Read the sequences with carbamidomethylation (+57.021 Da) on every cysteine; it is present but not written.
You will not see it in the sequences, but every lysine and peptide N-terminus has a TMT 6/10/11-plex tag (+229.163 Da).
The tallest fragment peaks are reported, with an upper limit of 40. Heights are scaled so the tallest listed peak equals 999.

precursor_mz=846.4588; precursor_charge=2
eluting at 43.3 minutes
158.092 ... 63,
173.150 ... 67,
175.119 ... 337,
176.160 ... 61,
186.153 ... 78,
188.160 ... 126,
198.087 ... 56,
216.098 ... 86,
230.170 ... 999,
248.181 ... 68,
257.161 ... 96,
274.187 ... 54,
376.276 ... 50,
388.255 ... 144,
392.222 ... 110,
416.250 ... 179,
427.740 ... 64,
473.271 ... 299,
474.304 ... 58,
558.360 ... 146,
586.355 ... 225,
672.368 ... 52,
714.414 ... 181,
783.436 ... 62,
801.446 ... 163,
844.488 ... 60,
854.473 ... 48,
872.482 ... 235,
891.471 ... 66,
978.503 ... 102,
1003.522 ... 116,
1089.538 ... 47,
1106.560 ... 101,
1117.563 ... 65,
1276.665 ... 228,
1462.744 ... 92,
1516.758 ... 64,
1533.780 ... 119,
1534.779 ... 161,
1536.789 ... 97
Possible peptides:
* WGIQSAMNTSIVR (high, 99%)
Modifications: only the fixed ones; Chemical formula: C71[13C]4H123N20[15N]O21S; Precursor error: +0.2 ppm; Backbone bonds with an ion: 11 of 12; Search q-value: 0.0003; Stretches of unproven order: S10-I11
Annotation: 158.092: y1-NH3; 175.119: y1; 198.087: internal QS-H2O; 216.098: internal QS; 230.170: intact tag; 257.161: y2-NH3; 274.187: y2; 388.255: a1; 416.250: b1; 473.271: b2; 474.304: y4; 558.360: a3; 586.355: b3; 672.368: y6-NH3; 714.414: b4; 783.436: b5-H2O; 801.446: b5; 844.488: a6; 854.473: b6-H2O; 872.482: b6; 891.471: y8; 978.503: y9; 1003.522: b7; 1089.538: y10-NH3; 1106.560: y10; 1117.563: b8; 1276.665: y12

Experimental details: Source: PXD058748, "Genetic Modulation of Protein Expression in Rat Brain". The analysed material came from Rattus norvegicus. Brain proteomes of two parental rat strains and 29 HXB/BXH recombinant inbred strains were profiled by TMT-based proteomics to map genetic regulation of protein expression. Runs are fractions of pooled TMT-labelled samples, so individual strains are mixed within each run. Conditions of this sample: material: whole brain. Protein cleavage by trypsin. These are HCD spectra acquired on Orbitrap Fusion.